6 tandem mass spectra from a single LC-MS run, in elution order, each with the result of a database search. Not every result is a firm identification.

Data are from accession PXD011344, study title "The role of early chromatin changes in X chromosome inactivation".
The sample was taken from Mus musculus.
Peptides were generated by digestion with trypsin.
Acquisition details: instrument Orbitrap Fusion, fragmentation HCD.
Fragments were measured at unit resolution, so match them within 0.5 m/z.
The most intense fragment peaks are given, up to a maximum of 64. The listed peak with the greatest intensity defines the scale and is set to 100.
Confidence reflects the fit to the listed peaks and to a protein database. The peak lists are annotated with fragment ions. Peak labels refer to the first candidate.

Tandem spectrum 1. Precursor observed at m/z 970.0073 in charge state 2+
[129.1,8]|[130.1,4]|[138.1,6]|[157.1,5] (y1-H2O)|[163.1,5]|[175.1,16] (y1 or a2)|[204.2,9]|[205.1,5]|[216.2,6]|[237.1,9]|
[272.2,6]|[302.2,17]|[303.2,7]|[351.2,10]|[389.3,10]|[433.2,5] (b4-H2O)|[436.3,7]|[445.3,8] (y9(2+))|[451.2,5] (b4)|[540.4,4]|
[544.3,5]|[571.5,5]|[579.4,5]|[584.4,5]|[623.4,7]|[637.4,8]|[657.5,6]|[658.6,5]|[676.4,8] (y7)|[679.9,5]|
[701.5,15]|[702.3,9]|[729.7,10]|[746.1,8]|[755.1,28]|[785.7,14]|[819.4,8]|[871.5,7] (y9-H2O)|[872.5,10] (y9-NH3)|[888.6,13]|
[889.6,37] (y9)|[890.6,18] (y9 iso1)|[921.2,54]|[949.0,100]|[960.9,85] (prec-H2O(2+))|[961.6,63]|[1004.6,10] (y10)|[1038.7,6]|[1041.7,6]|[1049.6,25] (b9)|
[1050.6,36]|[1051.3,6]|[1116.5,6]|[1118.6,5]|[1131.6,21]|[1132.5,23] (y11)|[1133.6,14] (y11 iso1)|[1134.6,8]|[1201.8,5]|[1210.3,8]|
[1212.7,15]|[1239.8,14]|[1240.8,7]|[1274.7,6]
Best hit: TTFTIEIKDGRGQASTGR at M+1 (probable)
Share of listed intensity explained: 30%
Taxon: Mus musculus
Order not fixed by the main ion series: T1-T4, I5-I7, G10-R11, G12-R18

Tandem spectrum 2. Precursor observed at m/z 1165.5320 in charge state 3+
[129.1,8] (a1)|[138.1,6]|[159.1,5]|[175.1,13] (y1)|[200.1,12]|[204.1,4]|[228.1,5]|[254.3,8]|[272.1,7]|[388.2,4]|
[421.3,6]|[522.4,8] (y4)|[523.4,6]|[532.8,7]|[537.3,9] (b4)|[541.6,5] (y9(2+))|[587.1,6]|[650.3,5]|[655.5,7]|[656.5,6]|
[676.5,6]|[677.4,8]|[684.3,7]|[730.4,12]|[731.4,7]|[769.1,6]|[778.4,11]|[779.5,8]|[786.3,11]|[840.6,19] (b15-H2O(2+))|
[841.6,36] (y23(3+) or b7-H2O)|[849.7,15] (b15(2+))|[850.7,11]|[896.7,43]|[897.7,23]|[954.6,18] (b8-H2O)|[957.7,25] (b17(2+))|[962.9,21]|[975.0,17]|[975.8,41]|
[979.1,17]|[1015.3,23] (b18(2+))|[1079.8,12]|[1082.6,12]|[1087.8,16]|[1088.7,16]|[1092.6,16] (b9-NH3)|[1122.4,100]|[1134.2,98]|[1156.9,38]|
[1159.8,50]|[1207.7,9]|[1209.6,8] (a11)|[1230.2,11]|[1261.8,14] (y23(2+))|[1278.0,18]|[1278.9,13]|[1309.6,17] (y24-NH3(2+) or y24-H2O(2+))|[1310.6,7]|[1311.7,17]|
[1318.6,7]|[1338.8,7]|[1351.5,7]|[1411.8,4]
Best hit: RHQDGHKLHGADTEDSEDQAANCLDLDFVTR at M+1 (possible) / RHQDGHKLHGADTEDSEDQ[+0.9840]AANCLDLDFVTR (unlikely) / RHQDGHKLHGADTEDSEDQAAN[+0.9840]CLDLDFVTR (unlikely)

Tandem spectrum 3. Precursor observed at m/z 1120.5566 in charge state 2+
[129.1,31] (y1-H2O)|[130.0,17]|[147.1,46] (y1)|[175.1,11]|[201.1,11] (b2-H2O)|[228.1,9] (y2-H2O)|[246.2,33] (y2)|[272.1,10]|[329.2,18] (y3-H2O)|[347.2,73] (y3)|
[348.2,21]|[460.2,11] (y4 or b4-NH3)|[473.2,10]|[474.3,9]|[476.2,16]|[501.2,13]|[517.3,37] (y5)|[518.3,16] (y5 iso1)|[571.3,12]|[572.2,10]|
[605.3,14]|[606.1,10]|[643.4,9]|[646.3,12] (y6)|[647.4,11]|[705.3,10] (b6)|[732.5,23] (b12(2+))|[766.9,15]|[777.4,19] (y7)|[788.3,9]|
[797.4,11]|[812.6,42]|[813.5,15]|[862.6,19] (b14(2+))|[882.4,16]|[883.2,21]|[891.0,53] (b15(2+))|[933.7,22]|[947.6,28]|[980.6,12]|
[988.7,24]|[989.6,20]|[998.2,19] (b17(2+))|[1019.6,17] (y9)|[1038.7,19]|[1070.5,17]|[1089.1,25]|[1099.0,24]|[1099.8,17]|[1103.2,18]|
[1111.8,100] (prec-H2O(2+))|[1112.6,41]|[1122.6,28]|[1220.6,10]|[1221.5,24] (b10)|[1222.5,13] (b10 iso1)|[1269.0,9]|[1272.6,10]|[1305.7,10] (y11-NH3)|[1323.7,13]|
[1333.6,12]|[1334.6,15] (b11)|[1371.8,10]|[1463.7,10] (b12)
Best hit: MSQ[+0.9840]EEVNVFRLEMEGITVK (likely) / MSQEEVN[+0.9840]VFRLEMEGITVK (unlikely)
The site of the modification is ambiguous.

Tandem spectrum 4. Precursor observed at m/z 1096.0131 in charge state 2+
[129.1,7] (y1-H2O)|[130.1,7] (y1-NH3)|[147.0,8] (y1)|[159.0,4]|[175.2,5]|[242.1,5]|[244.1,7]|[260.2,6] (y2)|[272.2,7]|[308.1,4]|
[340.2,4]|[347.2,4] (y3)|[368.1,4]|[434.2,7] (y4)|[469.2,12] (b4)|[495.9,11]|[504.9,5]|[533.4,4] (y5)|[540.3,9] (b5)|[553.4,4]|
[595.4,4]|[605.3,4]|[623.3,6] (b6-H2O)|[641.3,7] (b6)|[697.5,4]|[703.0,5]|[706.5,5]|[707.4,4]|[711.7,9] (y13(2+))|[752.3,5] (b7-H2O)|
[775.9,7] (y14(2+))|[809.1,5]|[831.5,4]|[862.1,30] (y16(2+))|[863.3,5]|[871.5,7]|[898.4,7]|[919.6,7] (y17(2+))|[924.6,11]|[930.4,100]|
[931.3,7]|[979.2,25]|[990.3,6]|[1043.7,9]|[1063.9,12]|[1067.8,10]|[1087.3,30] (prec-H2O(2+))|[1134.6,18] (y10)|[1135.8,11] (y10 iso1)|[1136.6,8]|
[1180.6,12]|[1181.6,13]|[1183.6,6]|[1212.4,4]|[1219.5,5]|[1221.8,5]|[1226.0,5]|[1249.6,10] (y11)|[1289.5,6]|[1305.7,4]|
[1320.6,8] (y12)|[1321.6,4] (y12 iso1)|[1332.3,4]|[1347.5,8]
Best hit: ELE[-18.0106]DATETADAMNREVSSLK (possible) / E[-18.0106]LEDATETADAMNREVSSLK (unlikely) / ELED[-18.0106]ATETADAMNREVSSLK (unlikely)
The site of the modification is ambiguous.
Taxon: Mus musculus

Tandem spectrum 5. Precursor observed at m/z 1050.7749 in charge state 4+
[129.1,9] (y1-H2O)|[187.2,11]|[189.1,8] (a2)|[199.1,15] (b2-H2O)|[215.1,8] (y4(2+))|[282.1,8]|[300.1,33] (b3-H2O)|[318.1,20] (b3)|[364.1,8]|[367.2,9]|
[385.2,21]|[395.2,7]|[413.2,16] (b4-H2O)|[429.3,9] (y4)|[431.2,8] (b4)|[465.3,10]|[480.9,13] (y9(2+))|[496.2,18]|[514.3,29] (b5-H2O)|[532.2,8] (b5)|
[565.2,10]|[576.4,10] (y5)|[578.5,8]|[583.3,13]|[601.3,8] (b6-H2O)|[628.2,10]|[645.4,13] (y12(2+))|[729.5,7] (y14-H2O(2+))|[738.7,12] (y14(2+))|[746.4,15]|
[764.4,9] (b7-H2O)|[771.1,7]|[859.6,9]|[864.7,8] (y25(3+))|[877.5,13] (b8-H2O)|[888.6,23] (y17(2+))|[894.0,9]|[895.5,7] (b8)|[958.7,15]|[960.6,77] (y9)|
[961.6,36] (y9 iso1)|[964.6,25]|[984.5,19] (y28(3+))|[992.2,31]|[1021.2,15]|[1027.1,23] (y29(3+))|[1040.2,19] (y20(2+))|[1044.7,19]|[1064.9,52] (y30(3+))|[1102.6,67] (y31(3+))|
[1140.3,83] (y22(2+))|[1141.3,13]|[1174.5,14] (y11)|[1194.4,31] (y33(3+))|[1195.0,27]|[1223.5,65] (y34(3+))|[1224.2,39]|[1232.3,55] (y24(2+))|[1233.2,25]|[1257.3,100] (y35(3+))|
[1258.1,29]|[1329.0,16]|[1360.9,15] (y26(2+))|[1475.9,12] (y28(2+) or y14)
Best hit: ESTLTSYIILQTEEKPSSLSTDGQDADDTLPSSIFGPKK at M+1 (probable)
Share of listed intensity explained: 69%
Taxon: Mus musculus
Order not fixed by the main ion series: E1-T3, Y7-I8, T12-E13, P16-S17, S18-L19, S20-D22, G23-D25, A26-D27, T29-L30, P31-I34, G36-K39

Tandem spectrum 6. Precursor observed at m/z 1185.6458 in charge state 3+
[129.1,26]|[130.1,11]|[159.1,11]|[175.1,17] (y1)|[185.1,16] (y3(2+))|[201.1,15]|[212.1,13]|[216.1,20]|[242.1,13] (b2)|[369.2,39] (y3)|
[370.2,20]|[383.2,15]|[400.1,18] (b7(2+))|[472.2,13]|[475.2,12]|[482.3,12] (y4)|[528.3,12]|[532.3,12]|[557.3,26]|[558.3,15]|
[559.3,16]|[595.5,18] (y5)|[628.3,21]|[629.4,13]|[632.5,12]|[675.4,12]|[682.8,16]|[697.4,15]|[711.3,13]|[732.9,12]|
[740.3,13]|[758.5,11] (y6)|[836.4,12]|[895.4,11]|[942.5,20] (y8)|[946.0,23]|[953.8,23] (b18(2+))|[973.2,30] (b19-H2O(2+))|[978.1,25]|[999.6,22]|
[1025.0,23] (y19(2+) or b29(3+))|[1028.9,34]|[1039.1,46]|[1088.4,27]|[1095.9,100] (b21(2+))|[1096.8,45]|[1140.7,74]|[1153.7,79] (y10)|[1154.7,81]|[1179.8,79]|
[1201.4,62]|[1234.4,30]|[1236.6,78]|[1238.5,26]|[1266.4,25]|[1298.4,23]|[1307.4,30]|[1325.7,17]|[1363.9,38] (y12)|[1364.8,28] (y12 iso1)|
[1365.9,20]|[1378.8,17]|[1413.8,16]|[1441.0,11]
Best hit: KLLEGEETRFSTGGLSISGLNPLPNPSYLLPPR at M+2 (likely) / KLLEGEETRFSTGGLSISGLN[+0.9840]PLPNPSYLLPPR at M+1 (unlikely)
A deamidated peptide is hard to tell from a heavier isotope of the unmodified one.
Taxon: Mus musculus